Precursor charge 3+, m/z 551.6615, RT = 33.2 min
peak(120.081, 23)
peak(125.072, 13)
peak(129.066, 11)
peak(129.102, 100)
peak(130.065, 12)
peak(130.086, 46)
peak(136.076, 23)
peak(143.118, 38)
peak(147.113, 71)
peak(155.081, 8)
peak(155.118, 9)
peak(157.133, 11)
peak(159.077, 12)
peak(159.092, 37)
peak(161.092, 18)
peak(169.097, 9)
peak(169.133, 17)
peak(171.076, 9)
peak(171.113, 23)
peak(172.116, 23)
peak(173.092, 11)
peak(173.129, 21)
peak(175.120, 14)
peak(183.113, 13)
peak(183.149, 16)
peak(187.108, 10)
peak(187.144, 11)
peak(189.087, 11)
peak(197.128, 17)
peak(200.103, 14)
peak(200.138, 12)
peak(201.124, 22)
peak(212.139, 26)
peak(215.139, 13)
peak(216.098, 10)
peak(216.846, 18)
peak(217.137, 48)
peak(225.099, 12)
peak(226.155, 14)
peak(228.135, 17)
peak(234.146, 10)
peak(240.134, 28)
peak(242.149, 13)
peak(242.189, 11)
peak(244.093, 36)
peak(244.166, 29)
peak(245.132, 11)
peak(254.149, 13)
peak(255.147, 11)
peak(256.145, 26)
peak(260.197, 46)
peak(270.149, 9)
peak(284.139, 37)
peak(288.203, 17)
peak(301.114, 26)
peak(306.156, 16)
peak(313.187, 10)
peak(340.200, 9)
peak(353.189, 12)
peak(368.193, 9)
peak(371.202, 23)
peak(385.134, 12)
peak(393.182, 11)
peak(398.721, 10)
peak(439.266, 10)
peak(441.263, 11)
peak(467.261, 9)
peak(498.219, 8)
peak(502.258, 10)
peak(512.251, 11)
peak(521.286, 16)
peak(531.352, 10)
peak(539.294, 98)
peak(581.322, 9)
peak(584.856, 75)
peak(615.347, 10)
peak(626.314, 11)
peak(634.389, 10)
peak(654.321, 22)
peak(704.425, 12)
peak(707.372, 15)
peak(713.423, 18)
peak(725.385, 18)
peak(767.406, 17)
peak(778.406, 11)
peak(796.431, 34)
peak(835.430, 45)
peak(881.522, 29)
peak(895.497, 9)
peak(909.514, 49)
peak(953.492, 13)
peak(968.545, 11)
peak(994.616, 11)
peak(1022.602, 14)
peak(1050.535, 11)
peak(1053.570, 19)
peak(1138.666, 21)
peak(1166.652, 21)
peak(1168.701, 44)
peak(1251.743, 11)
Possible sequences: {"GGIGTVPVGRVETGIIK": "90%"}
Mods: none; Calculated monoisotopic mass: 1651.9621 Da; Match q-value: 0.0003; Measured neutral mass: 1651.963 Da; Termini: one end was not made by the enzyme
Fragment annotation: 129.102 -> y(1)-H2O | 130.086 -> y(1)-NH3 | 147.113 -> y(1) | 187.144 -> y(3)++ | 200.138 -> a(3) | 228.135 -> b(3) | 260.197 -> y(2) | 368.193 -> b(5)-H2O | 467.261 -> b(6)-H2O | 531.352 -> y(5) | 584.856 -> y(11)++ | 634.389 -> y(12)++ | 704.425 -> y(14)-H2O++ | 713.423 -> y(14)++ | 1168.701 -> y(11)

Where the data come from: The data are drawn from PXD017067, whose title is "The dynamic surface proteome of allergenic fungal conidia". Experimental condition: organism: Alternaria alternata; material: resting conidia. Digestion protease: trypsin. The instrument was Q Exactive.